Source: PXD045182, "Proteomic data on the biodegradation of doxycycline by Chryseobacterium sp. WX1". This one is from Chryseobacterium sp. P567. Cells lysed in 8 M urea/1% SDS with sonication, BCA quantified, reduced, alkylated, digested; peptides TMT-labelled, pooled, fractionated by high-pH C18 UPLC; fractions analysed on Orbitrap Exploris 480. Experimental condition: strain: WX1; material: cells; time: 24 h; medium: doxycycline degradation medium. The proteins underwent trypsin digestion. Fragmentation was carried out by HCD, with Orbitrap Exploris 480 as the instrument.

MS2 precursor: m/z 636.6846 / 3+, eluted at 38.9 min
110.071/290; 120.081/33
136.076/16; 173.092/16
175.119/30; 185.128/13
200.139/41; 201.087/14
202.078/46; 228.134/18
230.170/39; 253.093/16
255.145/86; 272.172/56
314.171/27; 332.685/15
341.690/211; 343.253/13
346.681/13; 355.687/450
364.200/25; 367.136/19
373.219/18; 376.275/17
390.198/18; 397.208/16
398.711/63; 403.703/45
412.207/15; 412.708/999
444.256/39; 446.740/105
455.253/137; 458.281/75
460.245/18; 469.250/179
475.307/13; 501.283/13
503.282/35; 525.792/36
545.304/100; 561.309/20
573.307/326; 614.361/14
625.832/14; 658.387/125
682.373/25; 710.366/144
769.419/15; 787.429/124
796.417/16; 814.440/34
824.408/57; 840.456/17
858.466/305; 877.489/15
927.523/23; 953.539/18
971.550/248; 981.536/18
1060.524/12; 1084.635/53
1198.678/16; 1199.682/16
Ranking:
1) [TMT6plex]-LDDHNILAELTATPR 0.99
Chemical formula: C80[13C]4H139N22[15N]O27
Calculated mass: 1907.0315 Da
Explained intensity: 82%
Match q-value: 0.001
From protein: Glycoside hydrolase family 92 protein (EU348_19895, A0A411DSH4)
Stretches of unproven order: none
Matched peaks:
* 175.119 = y_1
* 272.172 = y_2
* 373.219 = y_3
* 444.256 = y_4
* 545.304 = y_5
* 658.387 = y_6
* 787.429 = y_7
* 858.466 = y_8
* 971.550 = y_9
* 1084.635 = y_10
* 1198.678 = y_11
* 343.253 = b_1
* 458.281 = b_2
* 573.307 = b_3
* 710.366 = b_4
* 355.687 = b_4++
* 824.408 = b_5
* 412.708 = b_5++
* 469.250 = b_6++
* 525.792 = b_7++
* 561.309 = b_8++
* 625.832 = b_9++
* 682.373 = b_10++
* 255.145 = y_2-NH3
* 769.419 = y_7-H2O
* 840.456 = y_8-H2O
* 953.539 = y_9-H2O
* 346.681 = b_4-H2O++
* 403.703 = b_5-H2O++
* 460.245 = b_6-H2O++
* 796.417 = a_5
* 173.092 = internal TA
* 185.128 = internal LA
* 200.139 = internal NI-CO
* 201.087 = internal AE
* 228.134 = internal NI
* 253.093 = internal DH
* 314.171 = internal LAE
* 367.136 = internal DHN
* 110.071 = imm H
* 230.170 = whole tag
* 1199.682 = y_11 M+1